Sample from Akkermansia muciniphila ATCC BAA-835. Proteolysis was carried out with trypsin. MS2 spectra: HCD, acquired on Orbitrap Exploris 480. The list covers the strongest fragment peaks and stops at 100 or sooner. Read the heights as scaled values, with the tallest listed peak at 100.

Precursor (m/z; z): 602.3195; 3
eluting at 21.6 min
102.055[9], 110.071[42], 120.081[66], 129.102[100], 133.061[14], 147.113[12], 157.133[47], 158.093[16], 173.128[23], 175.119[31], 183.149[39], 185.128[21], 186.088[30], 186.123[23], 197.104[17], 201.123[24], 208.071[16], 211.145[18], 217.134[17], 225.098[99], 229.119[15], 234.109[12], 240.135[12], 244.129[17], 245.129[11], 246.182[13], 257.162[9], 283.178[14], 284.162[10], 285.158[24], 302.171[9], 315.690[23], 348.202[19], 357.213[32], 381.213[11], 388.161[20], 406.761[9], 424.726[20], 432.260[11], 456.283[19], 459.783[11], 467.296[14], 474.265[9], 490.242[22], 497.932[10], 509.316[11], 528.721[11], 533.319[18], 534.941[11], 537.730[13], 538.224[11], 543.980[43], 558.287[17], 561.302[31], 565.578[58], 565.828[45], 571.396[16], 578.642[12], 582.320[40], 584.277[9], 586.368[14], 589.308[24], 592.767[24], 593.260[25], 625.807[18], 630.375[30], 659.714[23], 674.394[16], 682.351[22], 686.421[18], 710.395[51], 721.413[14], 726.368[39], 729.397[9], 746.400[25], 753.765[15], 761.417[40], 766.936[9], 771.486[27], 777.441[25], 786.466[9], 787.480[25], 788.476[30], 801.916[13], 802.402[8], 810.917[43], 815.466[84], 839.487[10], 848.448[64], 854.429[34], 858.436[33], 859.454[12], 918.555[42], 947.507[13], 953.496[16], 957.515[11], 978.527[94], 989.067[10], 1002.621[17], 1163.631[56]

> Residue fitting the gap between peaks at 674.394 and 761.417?
The gap is 87.023, which matches serine (S), residue mass 87.032.

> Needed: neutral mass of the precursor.
Result 1803.937 Da; calc: (m/z − 1.00728) × 3.

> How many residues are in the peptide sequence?
A total of 15 residues.

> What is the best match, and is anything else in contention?
  ALEKLC[+71.0371]EVSSLEKER, probability 0.90

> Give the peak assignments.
{"175.119": "y1", "432.260": "y3", "561.302": "y4", "674.394": "y5", "761.417": "y6", "381.213": "y6²⁺", "848.448": "y7", "424.726": "y7²⁺", "947.507": "y8", "474.265": "y8²⁺", "625.807": "y10²⁺", "682.351": "y11²⁺", "746.400": "y12²⁺", "497.932": "y12³⁺", "810.917": "y13²⁺", "578.642": "y14³⁺", "185.128": "b2", "729.397": "b6", "858.436": "b7", "957.515": "b8", "158.093": "y1-NH3", "801.916": "y13-H2O²⁺", "802.402": "y13-NH3²⁺", "157.133": "a2", "102.055": "E immonium"}